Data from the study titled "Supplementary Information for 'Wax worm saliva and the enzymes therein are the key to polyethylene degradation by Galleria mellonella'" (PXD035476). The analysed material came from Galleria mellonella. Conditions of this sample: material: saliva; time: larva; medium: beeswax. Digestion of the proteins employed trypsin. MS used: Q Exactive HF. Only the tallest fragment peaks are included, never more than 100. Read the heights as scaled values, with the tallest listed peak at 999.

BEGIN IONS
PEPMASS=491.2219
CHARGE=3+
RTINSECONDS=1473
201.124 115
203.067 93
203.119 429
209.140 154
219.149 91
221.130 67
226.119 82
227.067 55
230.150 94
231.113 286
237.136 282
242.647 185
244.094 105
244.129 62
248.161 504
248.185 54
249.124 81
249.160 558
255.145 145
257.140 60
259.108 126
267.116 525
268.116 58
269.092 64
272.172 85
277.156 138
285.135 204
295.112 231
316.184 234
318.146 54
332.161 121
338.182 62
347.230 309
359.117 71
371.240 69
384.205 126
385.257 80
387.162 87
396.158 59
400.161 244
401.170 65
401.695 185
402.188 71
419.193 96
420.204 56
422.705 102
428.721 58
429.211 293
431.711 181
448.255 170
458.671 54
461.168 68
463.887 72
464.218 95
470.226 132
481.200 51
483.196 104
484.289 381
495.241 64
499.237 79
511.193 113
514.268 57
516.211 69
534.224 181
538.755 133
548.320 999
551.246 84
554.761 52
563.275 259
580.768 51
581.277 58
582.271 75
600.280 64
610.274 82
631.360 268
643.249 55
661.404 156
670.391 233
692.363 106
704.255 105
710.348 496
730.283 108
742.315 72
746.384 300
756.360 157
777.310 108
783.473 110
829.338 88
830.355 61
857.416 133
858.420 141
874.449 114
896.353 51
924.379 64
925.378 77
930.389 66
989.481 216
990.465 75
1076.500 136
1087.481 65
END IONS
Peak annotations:
248.161,y2+ +TK
347.230,y3+ +V
484.289,y4+ +H
242.647,y4++
631.360,y5+ +F
316.184,y5++
746.384,y6+ +D
874.449,y7+ +Q
989.481,y8+ +D
495.241,y8++
1076.500,y9+ +S
538.755,y9++
295.112,b2+ +M(ox)F
396.158,b3+ +T
483.196,b4+ +S
230.150,y2-H2O+
857.416,y7-NH3+
428.721,y7-H2O++
429.211,y7-NH3++
580.768,y10-NH3++
231.113,b2-CH4SO+
332.161,b3-CH4SO+
419.193,b4-CH4SO+
534.224,b5-CH4SO+
777.310,b7-CH4SO+
924.379,b8-CH4SO+
267.116,a2+
338.182,internal HVT
384.205,internal FHV
400.161,internal DFH
858.420,y7-NH3+ 13C
Best hit: M(ox)FTSDQDFHVTK (99%)
PTMs: oxidation on M1
Theoretical neutral mass: 1470.6449 Da
Precursor error: -0.7 ppm
Bond coverage: 9 of 11
Precursor neutral mass: 1470.644 Da
Residues the ladder does not order: M1-F2, T11-K12